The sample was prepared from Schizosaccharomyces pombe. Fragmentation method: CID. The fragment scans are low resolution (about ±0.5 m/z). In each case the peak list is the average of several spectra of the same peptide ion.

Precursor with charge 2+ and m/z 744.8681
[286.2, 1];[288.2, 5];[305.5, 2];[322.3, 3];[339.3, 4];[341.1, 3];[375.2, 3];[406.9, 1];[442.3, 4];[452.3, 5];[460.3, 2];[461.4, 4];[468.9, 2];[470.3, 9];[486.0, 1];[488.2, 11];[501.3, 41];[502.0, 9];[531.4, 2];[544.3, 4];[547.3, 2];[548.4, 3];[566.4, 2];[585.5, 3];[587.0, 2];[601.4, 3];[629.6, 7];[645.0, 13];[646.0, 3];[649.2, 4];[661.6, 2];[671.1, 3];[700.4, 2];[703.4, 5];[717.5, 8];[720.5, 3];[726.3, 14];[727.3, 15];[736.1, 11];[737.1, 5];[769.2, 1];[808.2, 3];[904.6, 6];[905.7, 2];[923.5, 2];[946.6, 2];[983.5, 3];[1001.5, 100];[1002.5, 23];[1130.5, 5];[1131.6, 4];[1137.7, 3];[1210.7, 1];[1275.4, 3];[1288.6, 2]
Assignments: b3 = 288.2; b4-H2O = 341.1; a5 = 460.3; b5-H2O = 470.3; b5 = 488.2; y10++ = 501.3; y5 = 548.4; y12++ = 601.4; y13++ = 645.0; y6 = 649.2; y7-NH3 = 703.4; y7 = 720.5; p-H2O++ = 736.1; y10-H2O = 983.5; y10 = 1001.5; y10 isotope = 1002.5; y11 = 1130.5; y11 isotope = 1131.6
Match: SISAEPPSATSTANR, probability 99%
Share of listed intensity explained: 64%
Bonds covered: 7 of 14